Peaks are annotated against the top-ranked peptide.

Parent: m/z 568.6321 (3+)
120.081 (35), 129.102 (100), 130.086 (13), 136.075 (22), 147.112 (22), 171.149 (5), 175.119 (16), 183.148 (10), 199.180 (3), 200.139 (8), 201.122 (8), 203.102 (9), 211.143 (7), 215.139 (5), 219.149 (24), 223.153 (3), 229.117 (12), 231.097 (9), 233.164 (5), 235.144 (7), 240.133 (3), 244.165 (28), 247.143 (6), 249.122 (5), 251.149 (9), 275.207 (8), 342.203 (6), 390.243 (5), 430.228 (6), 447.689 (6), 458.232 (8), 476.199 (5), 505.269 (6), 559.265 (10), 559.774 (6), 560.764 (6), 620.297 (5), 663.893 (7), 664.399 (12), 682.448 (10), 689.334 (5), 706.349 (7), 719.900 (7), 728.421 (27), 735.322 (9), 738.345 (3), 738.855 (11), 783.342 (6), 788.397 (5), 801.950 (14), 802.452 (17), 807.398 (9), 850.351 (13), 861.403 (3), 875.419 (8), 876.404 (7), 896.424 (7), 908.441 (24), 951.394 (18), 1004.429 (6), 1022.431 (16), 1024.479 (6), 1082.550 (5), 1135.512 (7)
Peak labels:
129.102,y1-H2O
130.086,y1-NH3
147.112,y1
211.143,b2-NH3
342.203,int. VEI
390.243,y3
476.199,y8(2+)
505.269,y4
559.265,y10-H2O(2+)
620.297,y5
682.448,b6
689.334,y12(2+)
735.322,y6
738.855,y13(2+)
788.397,y14(2+)
850.351,y7
951.394,y8
1004.429,y9-H2O
1022.431,y9
1135.512,y10
Plausible peptides:
1) KVVEILATDDDDRSK (very high)
Mods: none
Calculated mass: 1702.8737 Da
Precursor mass error: +0.4 ppm
Cleavages seen: 12 of 14
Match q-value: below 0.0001
Observed mass: 1702.874 Da
Order taken from the database: E4-I5, R13-S14

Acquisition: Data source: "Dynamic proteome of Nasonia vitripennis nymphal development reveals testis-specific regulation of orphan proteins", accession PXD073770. Species of origin: Nasonia vitripennis. Enzymatic digestion was performed using trypsin. The measurements were made on Q Exactive HF.